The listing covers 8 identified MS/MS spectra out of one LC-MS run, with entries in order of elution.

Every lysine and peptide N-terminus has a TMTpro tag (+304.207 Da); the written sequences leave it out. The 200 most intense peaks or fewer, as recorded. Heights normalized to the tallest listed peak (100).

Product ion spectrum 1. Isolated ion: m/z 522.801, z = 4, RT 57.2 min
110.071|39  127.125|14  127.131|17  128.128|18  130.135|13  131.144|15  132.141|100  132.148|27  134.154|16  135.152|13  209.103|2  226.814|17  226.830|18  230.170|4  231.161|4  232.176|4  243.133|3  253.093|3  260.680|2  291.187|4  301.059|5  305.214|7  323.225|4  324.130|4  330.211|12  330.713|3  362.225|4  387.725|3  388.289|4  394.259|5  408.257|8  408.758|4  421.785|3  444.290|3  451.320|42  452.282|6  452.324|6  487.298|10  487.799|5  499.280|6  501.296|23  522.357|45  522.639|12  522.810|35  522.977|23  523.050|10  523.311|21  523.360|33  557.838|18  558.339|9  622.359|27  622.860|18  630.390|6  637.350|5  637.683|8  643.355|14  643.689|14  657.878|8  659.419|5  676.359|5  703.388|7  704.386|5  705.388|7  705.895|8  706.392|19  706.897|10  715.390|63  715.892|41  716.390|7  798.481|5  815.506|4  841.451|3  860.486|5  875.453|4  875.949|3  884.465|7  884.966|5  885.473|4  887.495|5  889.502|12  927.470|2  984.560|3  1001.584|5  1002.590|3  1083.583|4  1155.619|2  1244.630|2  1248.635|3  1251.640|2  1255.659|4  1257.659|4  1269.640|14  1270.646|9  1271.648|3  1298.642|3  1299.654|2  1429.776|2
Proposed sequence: RSVPAWLEADHAK
Match confidence: very high
PTMs: only the fixed ones
Calculated mass: 2087.1773 Da
Intensity explained: 59%
Bonds covered: 8 of 12
Fragment ions: 110.071 -> H immonium | 127.125 -> tag reporter | 127.131 -> tag reporter | 128.128 -> tag reporter | 130.135 -> tag reporter | 131.144 -> tag reporter | 132.141 -> tag reporter | 132.148 -> tag reporter | 134.154 -> tag reporter | 135.152 -> tag reporter | 209.103 -> int. HA | 231.161 -> b1^2 | 243.133 -> int. LE | 253.093 -> int. DH | 305.214 -> cleaved tag | 324.130 -> int. ADH | 330.211 -> y3^2 | 330.713 -> y3^2 iso1 | 387.725 -> y4^2 | 408.257 -> b5^2 | 408.758 -> b5^2 iso1 | 451.320 -> y1 | 452.324 -> y1 iso1 | 501.296 -> b6^2 | 557.838 -> b7^2 | 558.339 -> b7^2 iso1 | 622.359 -> b8^2 | 622.860 -> b8^2 iso1 | 630.390 -> b3-NH3 | 637.350 -> y8^2 | 657.878 -> b9^2 | 659.419 -> y3 | 706.392 -> b10-H2O^2 | 706.897 -> b10-H2O^2 iso1 | 715.390 -> b10^2 | 715.892 -> b10^2 iso1 | 716.390 -> b10^2 iso2 | 798.481 -> b5-NH3 | 815.506 -> b5 | 984.560 -> b6-NH3 | 1001.584 -> b6 | 1002.590 -> b6 iso1 | 1429.776 -> b10

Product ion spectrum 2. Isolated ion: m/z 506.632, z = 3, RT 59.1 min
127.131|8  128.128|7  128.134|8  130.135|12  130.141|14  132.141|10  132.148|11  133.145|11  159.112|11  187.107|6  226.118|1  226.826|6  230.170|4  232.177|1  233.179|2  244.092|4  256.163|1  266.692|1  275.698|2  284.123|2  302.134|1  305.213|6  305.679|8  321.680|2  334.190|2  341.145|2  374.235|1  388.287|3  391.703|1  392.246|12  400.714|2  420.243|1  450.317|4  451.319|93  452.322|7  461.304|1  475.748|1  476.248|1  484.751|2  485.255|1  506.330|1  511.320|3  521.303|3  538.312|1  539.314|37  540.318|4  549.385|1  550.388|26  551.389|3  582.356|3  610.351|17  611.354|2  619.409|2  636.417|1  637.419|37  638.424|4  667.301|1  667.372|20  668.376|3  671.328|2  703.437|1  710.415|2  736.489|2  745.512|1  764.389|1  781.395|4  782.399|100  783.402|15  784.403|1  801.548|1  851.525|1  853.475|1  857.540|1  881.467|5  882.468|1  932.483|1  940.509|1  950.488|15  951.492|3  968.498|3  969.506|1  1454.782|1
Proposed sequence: SFAGDVSVK
Match confidence: very high
PTMs: only the fixed ones
Calculated mass: 1516.8746 Da
Intensity explained: 89%
Bonds covered: 8 of 8
Fragment ions: 127.131 -> tag reporter | 128.128 -> tag reporter | 128.134 -> tag reporter | 130.135 -> tag reporter | 130.141 -> tag reporter | 132.141 -> tag reporter | 132.148 -> tag reporter | 133.145 -> tag reporter | 159.112 -> int. VS-CO | 187.107 -> int. VS | 244.092 -> int. AGD | 275.698 -> y2^2 | 284.123 -> int. DVS-H2O | 302.134 -> int. DVS | 305.213 -> cleaved tag | 392.246 -> b1 | 451.319 -> y1 | 452.322 -> y1 iso1 | 511.320 -> a2 | 521.303 -> b2-H2O | 539.314 -> b2 | 540.318 -> b2 iso1 | 550.388 -> y2 | 551.389 -> y2 iso1 | 582.356 -> a3 | 610.351 -> b3 | 611.354 -> b3 iso1 | 619.409 -> y3-H2O | 637.419 -> y3 | 638.424 -> y3 iso1 | 667.372 -> b4 | 668.376 -> b4 iso1 | 736.489 -> y4 | 764.389 -> b5-H2O | 782.399 -> b5 | 783.402 -> b5 iso1 | 784.403 -> b5 iso2 | 853.475 -> a6 | 881.467 -> b6 | 882.468 -> b6 iso1 | 940.509 -> a7 | 950.488 -> b7-H2O | 951.492 -> b7-H2O iso1 | 968.498 -> b7 | 969.506 -> b7 iso1

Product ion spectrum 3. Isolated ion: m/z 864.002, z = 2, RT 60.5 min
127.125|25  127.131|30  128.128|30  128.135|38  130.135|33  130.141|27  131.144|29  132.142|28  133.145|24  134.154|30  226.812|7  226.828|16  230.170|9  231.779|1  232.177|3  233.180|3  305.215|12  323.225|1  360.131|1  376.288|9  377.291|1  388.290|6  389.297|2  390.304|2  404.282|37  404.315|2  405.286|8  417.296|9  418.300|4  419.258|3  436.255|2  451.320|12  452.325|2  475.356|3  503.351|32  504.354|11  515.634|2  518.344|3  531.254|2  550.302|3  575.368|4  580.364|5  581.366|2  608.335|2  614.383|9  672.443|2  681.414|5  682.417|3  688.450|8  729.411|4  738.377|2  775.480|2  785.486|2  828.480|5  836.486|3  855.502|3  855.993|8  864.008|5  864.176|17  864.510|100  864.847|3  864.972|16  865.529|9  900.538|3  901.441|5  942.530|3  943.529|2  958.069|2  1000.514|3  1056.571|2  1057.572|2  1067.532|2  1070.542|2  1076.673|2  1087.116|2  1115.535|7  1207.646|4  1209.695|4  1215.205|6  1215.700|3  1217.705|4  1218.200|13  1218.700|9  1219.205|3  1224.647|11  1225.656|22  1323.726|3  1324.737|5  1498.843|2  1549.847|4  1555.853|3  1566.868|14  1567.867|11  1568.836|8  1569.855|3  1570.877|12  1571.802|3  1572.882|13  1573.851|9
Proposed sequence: VVPANNFTEK
Match confidence: very high
PTMs: only the fixed ones
Calculated mass: 1725.9911 Da
Intensity explained: 52%
Bonds covered: 8 of 9
Fragment ions: 127.125 -> tag reporter | 127.131 -> tag reporter | 128.128 -> tag reporter | 128.135 -> tag reporter | 130.135 -> tag reporter | 130.141 -> tag reporter | 131.144 -> tag reporter | 132.142 -> tag reporter | 133.145 -> tag reporter | 134.154 -> tag reporter | 305.215 -> cleaved tag | 376.288 -> a1 | 377.291 -> a1 iso1 | 404.282 -> b1 | 405.286 -> b1 iso1 | 451.320 -> y1 | 452.325 -> y1 iso1 | 475.356 -> a2 | 503.351 -> b2 | 504.354 -> b2 iso1 | 580.364 -> y2 | 581.366 -> y2 iso1 | 681.414 -> y3 | 682.417 -> y3 iso1 | 785.486 -> b5 | 828.480 -> y4 | 855.502 -> precursor-NH3^2 | 864.008 -> precursor^2 | 942.530 -> y5 | 943.529 -> y5 iso1 | 1056.571 -> y6 | 1057.572 -> y6 iso1 | 1207.646 -> y8-NH3 | 1224.647 -> y8 | 1323.726 -> y9
Probable co-eluting peptide: NMSTYVDYK/2 at m/z 864.96, with 550.302 -> b2 | 614.383 -> y2 | 729.411 -> y3 | 738.377 -> b4 | 901.441 -> b5 | 1000.514 -> b6 | 1115.535 -> b7

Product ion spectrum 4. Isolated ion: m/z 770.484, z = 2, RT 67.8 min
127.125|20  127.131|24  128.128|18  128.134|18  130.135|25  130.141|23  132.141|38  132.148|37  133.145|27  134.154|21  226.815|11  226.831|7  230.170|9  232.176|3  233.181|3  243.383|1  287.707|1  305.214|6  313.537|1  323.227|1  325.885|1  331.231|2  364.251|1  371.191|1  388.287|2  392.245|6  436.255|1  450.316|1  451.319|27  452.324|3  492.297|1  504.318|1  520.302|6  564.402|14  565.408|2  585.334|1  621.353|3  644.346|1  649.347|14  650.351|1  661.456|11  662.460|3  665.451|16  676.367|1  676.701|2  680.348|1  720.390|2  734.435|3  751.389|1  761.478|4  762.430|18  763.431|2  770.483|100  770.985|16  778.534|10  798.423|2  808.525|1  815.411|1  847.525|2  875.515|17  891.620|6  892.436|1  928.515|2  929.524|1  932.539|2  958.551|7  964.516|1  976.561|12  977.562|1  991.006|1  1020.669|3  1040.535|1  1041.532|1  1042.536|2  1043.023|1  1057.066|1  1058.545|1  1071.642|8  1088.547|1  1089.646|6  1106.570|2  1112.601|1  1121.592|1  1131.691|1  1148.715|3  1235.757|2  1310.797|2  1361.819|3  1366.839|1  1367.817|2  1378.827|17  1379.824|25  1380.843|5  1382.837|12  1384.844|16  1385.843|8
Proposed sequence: SQELLTIK
Match confidence: very high
PTMs: only the fixed ones
Calculated mass: 1538.9529 Da
Intensity explained: 75%
Bonds covered: 7 of 7
Fragment ions: 127.125 -> tag reporter | 127.131 -> tag reporter | 128.128 -> tag reporter | 128.134 -> tag reporter | 130.135 -> tag reporter | 130.141 -> tag reporter | 132.141 -> tag reporter | 132.148 -> tag reporter | 133.145 -> tag reporter | 134.154 -> tag reporter | 305.214 -> cleaved tag | 364.251 -> a1 | 371.191 -> int. QEL | 392.245 -> b1 | 451.319 -> y1 | 452.324 -> y1 iso1 | 520.302 -> b2 | 564.402 -> y2 | 565.408 -> y2 iso1 | 621.353 -> a3 | 649.347 -> b3 | 650.351 -> b3 iso1 | 665.451 -> y3 | 734.435 -> a4 | 761.478 -> precursor-H2O^2 | 762.430 -> b4 | 763.431 -> b4 iso1 | 770.483 -> precursor^2 | 770.985 -> precursor^2 iso1 | 778.534 -> y4 | 847.525 -> a5 | 875.515 -> b5 | 891.620 -> y5 | 958.551 -> b6-H2O | 976.561 -> b6 | 977.562 -> b6 iso1 | 1020.669 -> y6 | 1071.642 -> b7-H2O | 1089.646 -> b7 | 1131.691 -> y7-NH3 | 1148.715 -> y7

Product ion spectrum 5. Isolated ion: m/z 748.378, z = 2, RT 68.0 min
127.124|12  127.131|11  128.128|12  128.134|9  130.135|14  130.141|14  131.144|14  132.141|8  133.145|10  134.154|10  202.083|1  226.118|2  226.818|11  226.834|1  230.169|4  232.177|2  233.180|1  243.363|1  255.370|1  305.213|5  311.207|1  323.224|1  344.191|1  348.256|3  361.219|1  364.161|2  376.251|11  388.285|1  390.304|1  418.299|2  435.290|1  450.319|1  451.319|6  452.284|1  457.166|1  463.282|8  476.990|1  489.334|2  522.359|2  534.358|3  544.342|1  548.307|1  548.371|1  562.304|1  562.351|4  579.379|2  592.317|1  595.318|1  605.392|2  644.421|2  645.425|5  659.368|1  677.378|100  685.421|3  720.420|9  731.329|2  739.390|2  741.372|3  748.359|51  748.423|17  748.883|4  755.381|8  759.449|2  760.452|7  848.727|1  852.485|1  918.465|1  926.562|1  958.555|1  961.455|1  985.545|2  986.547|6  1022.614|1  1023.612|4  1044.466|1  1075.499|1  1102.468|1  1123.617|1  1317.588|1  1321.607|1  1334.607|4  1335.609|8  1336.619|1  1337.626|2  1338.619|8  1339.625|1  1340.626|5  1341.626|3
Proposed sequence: FSSDYGNVFR
Match confidence: high
PTMs: only the fixed ones
Calculated mass: 1494.7428 Da
Intensity explained: 28%
Bonds covered: 5 of 9
Fragment ions: 127.124 -> tag reporter | 127.131 -> tag reporter | 128.128 -> tag reporter | 128.134 -> tag reporter | 130.135 -> tag reporter | 130.141 -> tag reporter | 131.144 -> tag reporter | 132.141 -> tag reporter | 133.145 -> tag reporter | 134.154 -> tag reporter | 305.213 -> cleaved tag | 452.284 -> b1 | 592.317 -> y5 | 741.372 -> b4 | 755.381 -> y6 | 961.455 -> b6 | 1044.466 -> y9 | 1075.499 -> b7
Probable co-eluting peptide: LAVGDPEHVPAGIYAK/3 at m/z 749.10, with 451.319 -> y1 | 489.334 -> b2 | 522.359 -> y2 | 645.425 -> b4 | 685.421 -> y3 | 760.452 -> b5 | 926.562 -> y6 | 986.547 -> b7 | 1023.612 -> y7

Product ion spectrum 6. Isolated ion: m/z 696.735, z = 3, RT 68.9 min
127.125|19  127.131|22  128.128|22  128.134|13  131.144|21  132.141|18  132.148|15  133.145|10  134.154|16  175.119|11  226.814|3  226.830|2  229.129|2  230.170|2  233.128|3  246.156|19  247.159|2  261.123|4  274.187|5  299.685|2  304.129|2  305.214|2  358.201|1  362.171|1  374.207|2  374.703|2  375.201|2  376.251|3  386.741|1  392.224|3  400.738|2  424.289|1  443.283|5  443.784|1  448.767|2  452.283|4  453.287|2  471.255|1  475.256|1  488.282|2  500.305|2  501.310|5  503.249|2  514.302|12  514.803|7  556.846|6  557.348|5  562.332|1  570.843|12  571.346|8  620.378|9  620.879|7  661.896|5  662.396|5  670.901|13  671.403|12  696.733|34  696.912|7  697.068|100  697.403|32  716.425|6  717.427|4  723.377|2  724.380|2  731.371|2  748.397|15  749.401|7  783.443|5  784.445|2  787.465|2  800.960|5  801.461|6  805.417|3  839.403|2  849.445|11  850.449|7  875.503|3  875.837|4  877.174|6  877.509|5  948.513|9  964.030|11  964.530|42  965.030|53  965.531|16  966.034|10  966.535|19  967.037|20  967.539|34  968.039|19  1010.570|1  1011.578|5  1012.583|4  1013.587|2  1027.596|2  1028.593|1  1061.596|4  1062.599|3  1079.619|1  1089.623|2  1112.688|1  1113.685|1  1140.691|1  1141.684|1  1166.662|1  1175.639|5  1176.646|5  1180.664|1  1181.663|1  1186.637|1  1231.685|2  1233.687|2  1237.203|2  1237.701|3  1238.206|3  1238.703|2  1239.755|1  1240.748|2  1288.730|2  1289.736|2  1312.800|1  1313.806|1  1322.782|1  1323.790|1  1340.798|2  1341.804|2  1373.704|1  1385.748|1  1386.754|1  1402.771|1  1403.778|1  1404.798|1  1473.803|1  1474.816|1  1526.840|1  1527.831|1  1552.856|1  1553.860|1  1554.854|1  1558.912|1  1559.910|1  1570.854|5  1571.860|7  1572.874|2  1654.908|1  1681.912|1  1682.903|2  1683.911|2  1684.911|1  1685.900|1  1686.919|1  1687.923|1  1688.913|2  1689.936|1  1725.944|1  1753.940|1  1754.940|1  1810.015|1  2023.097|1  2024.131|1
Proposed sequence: GRPANINLVTPYLEAR
Match confidence: very high
PTMs: only the fixed ones
Calculated mass: 2087.1812 Da
Intensity explained: 49%
Bonds covered: 13 of 15
Fragment ions: 127.125 -> tag reporter | 127.131 -> tag reporter | 128.128 -> tag reporter | 128.134 -> tag reporter | 131.144 -> tag reporter | 132.141 -> tag reporter | 132.148 -> tag reporter | 133.145 -> tag reporter | 134.154 -> tag reporter | 175.119 -> y1 | 229.129 -> y2-NH3 | 233.128 -> int. PY-CO | 246.156 -> y2 | 247.159 -> y2 iso1 | 261.123 -> int. PY | 299.685 -> b3-NH3^2 | 305.214 -> cleaved tag | 362.171 -> int. TPY | 374.207 -> int. PYL | 374.703 -> y6^2 | 375.201 -> y3 | 392.224 -> b5-NH3^2 | 400.738 -> b5^2 | 448.767 -> b6-NH3^2 | 471.255 -> y4-NH3 | 475.256 -> int. TPYL | 488.282 -> y4 | 501.310 -> b2-NH3 | 503.249 -> int. PYLE | 514.302 -> b7^2 | 514.803 -> b7^2 iso1 | 562.332 -> b8-NH3^2 | 570.843 -> b8^2 | 571.346 -> b8^2 iso1 | 620.378 -> b9^2 | 620.879 -> b9^2 iso1 | 661.896 -> b10-H2O^2 | 662.396 -> b10-H2O^2 iso1 | 670.901 -> b10^2 | 671.403 -> b10^2 iso1 | 696.733 -> precursor^3 | 731.371 -> y6-NH3 | 748.397 -> y6 | 749.401 -> y6 iso1 | 783.443 -> b5-NH3 | 784.445 -> b5-NH3 iso1 | 800.960 -> b12^2 | 801.461 -> b12^2 iso1 | 849.445 -> y7 | 850.449 -> y7 iso1 | 948.513 -> y8 | 1010.570 -> b7-NH3 | 1027.596 -> b7 | 1028.593 -> b7 iso1 | 1061.596 -> y9 | 1062.599 -> y9 iso1 | 1175.639 -> y10 | 1176.646 -> y10 iso1 | 1239.755 -> b9 | 1240.748 -> b9 iso1 | 1288.730 -> y11 | 1289.736 -> y11 iso1 | 1312.800 -> a10 | 1313.806 -> a10 iso1 | 1322.782 -> b10-H2O | 1323.790 -> b10-H2O iso1 | 1340.798 -> b10 | 1341.804 -> b10 iso1 | 1385.748 -> y12-NH3 | 1386.754 -> y12-NH3 iso1 | 1402.771 -> y12 | 1403.778 -> y12 iso1 | 1473.803 -> y13 | 1474.816 -> y13 iso1 | 1552.856 -> y14-H2O | 1553.860 -> y14-H2O iso1 | 1554.854 -> y14-H2O iso2 | 1570.854 -> y14 | 1571.860 -> y14 iso1 | 1572.874 -> y14 iso2

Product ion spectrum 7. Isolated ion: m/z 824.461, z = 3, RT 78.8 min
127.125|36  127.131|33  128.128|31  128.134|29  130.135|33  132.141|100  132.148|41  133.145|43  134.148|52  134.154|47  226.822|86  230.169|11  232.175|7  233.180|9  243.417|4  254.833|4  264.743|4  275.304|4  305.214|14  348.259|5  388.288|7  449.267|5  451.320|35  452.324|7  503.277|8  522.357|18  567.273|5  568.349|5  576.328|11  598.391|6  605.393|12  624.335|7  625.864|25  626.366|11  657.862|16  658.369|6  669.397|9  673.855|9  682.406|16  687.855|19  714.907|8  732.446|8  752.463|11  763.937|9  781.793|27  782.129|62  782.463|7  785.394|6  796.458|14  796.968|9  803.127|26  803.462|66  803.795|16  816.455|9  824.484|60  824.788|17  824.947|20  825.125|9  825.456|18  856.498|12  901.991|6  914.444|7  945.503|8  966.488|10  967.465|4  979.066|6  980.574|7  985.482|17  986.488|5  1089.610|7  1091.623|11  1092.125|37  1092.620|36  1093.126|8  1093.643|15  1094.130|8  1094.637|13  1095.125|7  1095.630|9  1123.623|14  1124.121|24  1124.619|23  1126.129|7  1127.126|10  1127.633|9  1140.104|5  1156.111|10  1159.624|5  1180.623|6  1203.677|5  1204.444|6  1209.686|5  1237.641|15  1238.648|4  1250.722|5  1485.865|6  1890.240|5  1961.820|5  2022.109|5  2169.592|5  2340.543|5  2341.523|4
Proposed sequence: M[+15.9949]DSLKDLVEFM[+15.9949]AK
Match confidence: high
PTMs: oxidation on M1 and oxidation on M11
Calculated mass: 2470.3633 Da
Intensity explained: 45%
Bonds covered: 7 of 12
Fragment ions: 127.125 -> tag reporter | 127.131 -> tag reporter | 128.128 -> tag reporter | 128.134 -> tag reporter | 130.135 -> tag reporter | 132.141 -> tag reporter | 132.148 -> tag reporter | 133.145 -> tag reporter | 134.148 -> tag reporter | 134.154 -> tag reporter | 305.214 -> cleaved tag | 451.320 -> y1 | 452.324 -> y1 iso1 | 503.277 -> b2-CH4SO | 522.357 -> y2 | 567.273 -> b2 | 605.393 -> y3-CH4SO | 657.862 -> b6^2 | 658.369 -> b6^2 iso1 | 669.397 -> y3 | 752.463 -> y4-CH4SO | 763.937 -> b8^2 | 803.127 -> precursor-CH4SO^3 | 803.462 -> precursor-CH4SO^3 iso1 | 803.795 -> precursor-CH4SO^3 iso2 | 816.455 -> y4 | 901.991 -> b10^2 | 945.503 -> y5 | 966.488 -> b11-H2O^2 | 980.574 -> y6-CH4SO | 1250.722 -> b6-CH4SO

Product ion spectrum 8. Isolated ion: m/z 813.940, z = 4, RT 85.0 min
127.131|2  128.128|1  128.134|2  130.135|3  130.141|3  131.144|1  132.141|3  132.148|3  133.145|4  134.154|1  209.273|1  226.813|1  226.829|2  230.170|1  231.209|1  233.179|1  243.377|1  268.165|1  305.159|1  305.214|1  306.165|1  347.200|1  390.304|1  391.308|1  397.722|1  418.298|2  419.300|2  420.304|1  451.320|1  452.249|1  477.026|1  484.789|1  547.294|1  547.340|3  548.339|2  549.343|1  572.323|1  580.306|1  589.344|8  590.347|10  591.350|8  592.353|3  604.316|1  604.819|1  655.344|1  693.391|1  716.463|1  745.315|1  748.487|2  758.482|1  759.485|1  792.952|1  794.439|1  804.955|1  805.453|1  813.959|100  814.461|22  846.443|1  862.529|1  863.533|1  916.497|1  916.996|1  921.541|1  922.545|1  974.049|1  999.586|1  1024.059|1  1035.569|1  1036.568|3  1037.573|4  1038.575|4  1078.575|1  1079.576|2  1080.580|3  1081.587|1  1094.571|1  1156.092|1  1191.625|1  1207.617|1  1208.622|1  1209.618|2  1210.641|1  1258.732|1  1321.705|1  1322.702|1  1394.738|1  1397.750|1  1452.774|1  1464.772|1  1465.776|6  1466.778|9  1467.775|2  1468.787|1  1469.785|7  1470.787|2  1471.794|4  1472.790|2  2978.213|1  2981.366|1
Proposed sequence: M[+15.9949]QITGENITLENLYEIAHNPSIK
Match confidence: high
PTMs: oxidation on M1
Calculated mass: 3251.7357 Da
Intensity explained: 12%
Bonds covered: 9 of 22
Fragment ions: 127.131 -> tag reporter | 128.128 -> tag reporter | 128.134 -> tag reporter | 130.135 -> tag reporter | 130.141 -> tag reporter | 131.144 -> tag reporter | 132.141 -> tag reporter | 132.148 -> tag reporter | 133.145 -> tag reporter | 134.154 -> tag reporter | 305.214 -> cleaved tag | 451.320 -> y1 | 452.249 -> b1 | 580.306 -> b2 | 693.391 -> b3 | 748.487 -> y4 | 794.439 -> b4 | 862.529 -> y5 | 863.533 -> y5 iso1 | 916.497 -> y13^2 | 916.996 -> y13^2 iso1 | 999.586 -> y6

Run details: The sample was sourced from Bdellovibrio bacteriovorus HD100. The study measures the proteome of the predatory bacterium Bdellovibrio bacteriovorus HD100 across its whole predatory life cycle on Escherichia coli K-12 MG1655 prey, sampling from 15 min to 7 h after mixing, plus attack-phase predator and prey-only controls. Each biological replicate (five in total) was TMTpro 18-plex labelled with a pooled reference, then fractionated at high pH before LC-MS/MS. Sample conditions: strain: HD100 and K-12 MG1655; material: cell pellet; genotype: wild type; medium: Ca/HEPES buffer. Cleaved with trypsin. Note that the instrument was Orbitrap Fusion Lumos.